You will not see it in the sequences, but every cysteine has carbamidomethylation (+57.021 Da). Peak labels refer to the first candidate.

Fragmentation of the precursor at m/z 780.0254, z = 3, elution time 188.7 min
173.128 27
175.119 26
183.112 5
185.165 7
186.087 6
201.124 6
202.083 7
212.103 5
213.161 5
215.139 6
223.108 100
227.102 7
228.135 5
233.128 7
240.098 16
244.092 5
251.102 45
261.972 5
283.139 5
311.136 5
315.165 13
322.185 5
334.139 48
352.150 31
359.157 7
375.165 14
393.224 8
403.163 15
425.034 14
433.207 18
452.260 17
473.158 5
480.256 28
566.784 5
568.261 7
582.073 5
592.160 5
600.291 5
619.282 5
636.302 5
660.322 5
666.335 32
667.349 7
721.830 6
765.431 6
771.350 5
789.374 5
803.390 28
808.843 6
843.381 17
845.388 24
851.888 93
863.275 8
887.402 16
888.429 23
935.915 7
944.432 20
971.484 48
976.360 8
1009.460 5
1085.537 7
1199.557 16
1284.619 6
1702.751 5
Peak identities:
y1	175.119
y2	322.185
y3	393.224
y4	480.256
y5	666.335
y6	803.390
y8	971.484
y9	1085.537
y10	1199.557
y10^2	600.291
y12^2	721.830
y14	1702.751
y14^2	851.888
y15^2	887.402
y16^2	944.432
b2	251.102
b3	352.150
b6	636.302
y14-17^2	843.381
y16-17^2	935.915
b3-18	334.139
b4-18	433.207
b6-17	619.282
a2	223.108
internal TV-28	173.128
internal TV-18	183.112
internal NA	186.087
internal TV	201.124
internal NP	212.103
internal NE	244.092
internal NAP	283.139
internal TVN	315.165
internal PYN	375.165
Ranked matches:
1. SYTVNAPYNENNPAHWSAFR (high, 99%)
Mods: none
Molecular formula: C105H144N30O32
Mass error: -0.8 ppm
Backbone bonds with an ion: 15 of 19
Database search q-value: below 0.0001
Precursor neutral mass: 2337.054 Da

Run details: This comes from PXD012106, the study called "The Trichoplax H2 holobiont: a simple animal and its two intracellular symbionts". The sample was obtained from Trichoplax sp. H2. Metaproteomics of whole Trichoplax H2 animals hosting two intracellular bacterial symbionts. Pooled samples of 10 or 30 individuals were analysed to characterise symbiont physiology. No experimental contrast between conditions is designed. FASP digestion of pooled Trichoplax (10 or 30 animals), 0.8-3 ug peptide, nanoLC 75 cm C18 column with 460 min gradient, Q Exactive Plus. Digestion protease: trypsin. The technique used to fragment the peptides was HCD.